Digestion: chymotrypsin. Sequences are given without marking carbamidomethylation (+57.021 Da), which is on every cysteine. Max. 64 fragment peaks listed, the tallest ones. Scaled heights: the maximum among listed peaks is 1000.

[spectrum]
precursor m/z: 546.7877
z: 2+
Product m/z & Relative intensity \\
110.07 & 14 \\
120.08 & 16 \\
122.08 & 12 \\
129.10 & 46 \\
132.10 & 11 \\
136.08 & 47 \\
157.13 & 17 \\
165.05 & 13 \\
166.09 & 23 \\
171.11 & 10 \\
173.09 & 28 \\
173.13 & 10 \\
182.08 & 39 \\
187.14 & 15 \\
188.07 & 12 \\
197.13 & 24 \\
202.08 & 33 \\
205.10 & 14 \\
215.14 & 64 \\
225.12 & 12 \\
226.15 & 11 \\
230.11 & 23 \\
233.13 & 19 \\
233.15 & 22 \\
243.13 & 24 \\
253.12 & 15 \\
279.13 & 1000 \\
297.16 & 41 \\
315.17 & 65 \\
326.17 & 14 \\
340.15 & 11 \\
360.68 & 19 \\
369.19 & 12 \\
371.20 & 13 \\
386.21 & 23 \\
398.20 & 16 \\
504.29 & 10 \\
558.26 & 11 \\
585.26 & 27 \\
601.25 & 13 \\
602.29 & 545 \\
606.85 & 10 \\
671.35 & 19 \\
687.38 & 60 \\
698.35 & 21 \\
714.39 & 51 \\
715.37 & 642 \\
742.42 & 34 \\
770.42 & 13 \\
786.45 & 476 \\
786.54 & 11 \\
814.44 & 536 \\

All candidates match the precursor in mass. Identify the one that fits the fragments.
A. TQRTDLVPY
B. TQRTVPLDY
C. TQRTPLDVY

A, sequence TQRTDLVPY. Matches among the b and y ions: 7 for A, 3 for B and 3 for C.

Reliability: confident
Matched peaks:
182.08  y1
279.13  y2
230.11  b2
386.21  b3
602.29  b5
715.37  b6
814.44  b7
369.19  b3-NH3
585.26  b5-NH3
698.35  b6-NH3
687.38  a6
786.45  a7
197.13  int. VP
136.08  immonium Y